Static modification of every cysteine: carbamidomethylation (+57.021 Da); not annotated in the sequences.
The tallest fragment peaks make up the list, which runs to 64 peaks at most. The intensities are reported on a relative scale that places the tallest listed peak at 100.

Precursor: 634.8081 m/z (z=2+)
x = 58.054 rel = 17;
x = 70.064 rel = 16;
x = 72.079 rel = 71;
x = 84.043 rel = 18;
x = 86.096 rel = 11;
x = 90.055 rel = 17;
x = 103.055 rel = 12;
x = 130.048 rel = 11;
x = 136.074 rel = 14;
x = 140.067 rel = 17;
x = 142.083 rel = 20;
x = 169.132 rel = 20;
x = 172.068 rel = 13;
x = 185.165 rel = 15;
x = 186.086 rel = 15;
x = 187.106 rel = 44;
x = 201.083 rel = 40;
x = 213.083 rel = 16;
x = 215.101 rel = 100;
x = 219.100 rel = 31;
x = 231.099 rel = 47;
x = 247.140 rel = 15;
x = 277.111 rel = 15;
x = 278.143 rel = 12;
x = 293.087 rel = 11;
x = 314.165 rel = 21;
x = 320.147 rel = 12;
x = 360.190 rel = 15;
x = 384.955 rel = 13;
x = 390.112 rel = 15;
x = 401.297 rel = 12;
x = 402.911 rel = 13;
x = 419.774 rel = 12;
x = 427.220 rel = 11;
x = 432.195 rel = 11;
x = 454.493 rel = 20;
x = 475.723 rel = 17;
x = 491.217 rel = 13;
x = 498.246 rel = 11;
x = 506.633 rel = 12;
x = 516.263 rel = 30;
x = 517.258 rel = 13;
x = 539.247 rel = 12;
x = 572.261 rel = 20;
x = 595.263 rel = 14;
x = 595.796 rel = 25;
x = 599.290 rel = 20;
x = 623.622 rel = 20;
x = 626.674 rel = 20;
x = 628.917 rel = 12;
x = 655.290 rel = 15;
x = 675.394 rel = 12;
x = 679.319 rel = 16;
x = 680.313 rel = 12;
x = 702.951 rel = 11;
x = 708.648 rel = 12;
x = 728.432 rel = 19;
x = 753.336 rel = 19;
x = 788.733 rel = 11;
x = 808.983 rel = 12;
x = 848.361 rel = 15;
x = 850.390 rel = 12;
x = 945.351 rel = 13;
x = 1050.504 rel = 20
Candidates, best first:
- DVVFEYPVTEA [very high]
Mods: none | Monoisotopic mass: 1267.5972 Da | Bonds covered: 8 of 10 | Protein: 40S ribosomal protein S7 (L484_019950, W9R7J6) | Observed mass: 1267.602 Da | Order not fixed by the main ion series: D1-V2, F4-E5
Matched peaks: Imm-P (70.064), Imm-V (72.079), Imm-E-H2O (84.043), y1 (90.055), Imm-Y (136.074), a2 (187.106), y2-H2O (201.083), b2 (215.101), y2 (219.100), internal VF (247.140), b3 (314.165), y3 (320.147), internal YPV (360.190), y5-H2O (498.246), y5 (516.263), internal VFEY (539.247), b5-H2O (572.261), y6 (679.319), b6 (753.336), b7 (850.390), b9 (1050.504)

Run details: Sample: Morus alba. Recorded for this sample: material: suspension culture cells; extract: total protein, phenol extraction, tryptic digest. Protein cleavage by trypsin. Mass spectrometer: 6550 iFunnel Q-TOF LC/MS. Fragmentation method: CID.